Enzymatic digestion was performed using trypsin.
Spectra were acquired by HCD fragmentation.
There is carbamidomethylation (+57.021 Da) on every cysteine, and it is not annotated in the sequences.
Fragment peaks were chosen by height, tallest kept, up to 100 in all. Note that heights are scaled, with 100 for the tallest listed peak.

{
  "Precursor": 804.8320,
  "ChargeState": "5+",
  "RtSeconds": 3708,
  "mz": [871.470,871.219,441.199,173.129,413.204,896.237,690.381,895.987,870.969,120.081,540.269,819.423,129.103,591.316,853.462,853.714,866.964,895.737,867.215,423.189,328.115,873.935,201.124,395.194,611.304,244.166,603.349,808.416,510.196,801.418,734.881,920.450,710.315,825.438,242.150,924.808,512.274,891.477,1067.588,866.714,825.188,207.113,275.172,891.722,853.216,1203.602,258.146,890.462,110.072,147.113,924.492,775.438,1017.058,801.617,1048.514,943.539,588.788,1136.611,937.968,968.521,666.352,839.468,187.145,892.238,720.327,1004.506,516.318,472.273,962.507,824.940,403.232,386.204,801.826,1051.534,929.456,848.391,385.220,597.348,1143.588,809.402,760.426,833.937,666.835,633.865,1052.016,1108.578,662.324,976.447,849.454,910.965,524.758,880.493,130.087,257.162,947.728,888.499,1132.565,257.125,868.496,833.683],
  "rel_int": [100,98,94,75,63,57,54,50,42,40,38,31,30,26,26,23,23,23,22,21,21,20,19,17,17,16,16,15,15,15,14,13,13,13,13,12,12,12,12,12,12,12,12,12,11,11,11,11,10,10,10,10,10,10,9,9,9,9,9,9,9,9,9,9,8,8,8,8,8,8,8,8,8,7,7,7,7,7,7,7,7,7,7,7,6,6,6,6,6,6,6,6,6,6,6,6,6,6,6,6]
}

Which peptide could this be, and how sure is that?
{"[-17.0265]-QDTLVALRQQLEEVKAINLQMFHKAQNAESSLQQK": "high, 90%"}

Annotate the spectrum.
441.199 = b4, 413.204 = a4, 690.381 = y6, 120.081 = immonium F, 540.269 = b5, 819.423 = y7, 129.103 = y1-H2O, 423.189 = b4-H2O, 328.115 = b3, 873.935 = y15++, 611.304 = b6, 603.349 = y5, 808.416 = y14++, 801.418 = precursor-NH3^5, 734.881 = y13++, 512.274 = a5, 275.172 = y2, 1203.602 = y11, 258.146 = y2-NH3, 890.462 = y8, 110.072 = immonium H, 147.113 = y1, 1017.058 = b18++, 801.617 = precursor-NH3^5 isotope, 1136.611 = b10, 937.968 = y16++, 666.352 = y12++, 1004.506 = y9, 516.318 = y4, 403.232 = y3, 386.204 = y3-NH3, 1051.534 = y18++, 929.456 = y16-NH3++, 385.220 = y3-H2O, 1143.588 = y20++, 880.493 = b8, 130.087 = y1-NH3, 257.162 = y2-H2O, 1132.565 = y10

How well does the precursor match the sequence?
Error +8.4 ppm vs. calculated m/z 804.8252.

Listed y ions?
y1, y2, y3, y4, y5, y6, y7, y8, y9, y10, y11, y12, y13, y14, y15, y16, y18 and y20.

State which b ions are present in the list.
b3, b4, b5, b6, b8, b10 and b18.